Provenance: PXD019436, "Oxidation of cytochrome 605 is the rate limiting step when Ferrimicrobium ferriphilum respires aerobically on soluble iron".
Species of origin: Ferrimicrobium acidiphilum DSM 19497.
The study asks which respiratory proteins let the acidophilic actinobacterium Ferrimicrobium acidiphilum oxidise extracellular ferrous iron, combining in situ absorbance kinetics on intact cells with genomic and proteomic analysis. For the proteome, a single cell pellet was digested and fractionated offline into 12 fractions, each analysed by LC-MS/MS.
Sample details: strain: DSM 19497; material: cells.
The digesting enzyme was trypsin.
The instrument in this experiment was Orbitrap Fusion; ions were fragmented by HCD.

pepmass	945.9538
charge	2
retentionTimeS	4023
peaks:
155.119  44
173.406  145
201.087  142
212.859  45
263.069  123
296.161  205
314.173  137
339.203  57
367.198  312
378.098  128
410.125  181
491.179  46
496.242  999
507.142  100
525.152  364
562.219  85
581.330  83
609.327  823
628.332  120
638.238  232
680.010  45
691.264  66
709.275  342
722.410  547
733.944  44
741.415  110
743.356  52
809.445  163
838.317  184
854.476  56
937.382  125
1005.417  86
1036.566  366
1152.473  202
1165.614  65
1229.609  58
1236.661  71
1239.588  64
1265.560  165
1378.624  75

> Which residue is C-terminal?
It is glutamate (E).

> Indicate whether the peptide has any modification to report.
Yes, this peptide carries oxidation on M15.

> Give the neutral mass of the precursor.
Result 1889.893 Da; calc: (m/z − 1.00728) × 2.

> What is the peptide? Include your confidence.
1. QALAEIISQVEALDM[Oxidation]DE | 99%

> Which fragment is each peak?
201.09: int(AE) | 263.07: int(DM[Oxidation]) | 296.16: b3-NH3 | 314.17: int(LAE) | 367.20: b4-NH3 | 378.10: int(DM[Oxidation]D) | 410.13: y3 | 491.18: int(LDM[Oxidation]D) | 496.24: b5-NH3 | 507.14: y4-H2O | 525.15: y4 | 609.33: b6-NH3 | 638.24: y5 | 691.26: y6-H2O | 709.28: y6 | 722.41: b7-NH3 | 809.45: b8-NH3 | 838.32: y7 | 937.38: y8 | 1036.57: b10-NH3 | 1152.47: y10 | 1165.61: b11-NH3 | 1236.66: b12-NH3 | 1265.56: y11 | 1378.62: y12

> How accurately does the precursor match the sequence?
Theory gives m/z 945.9537; the error is then +0.1 ppm.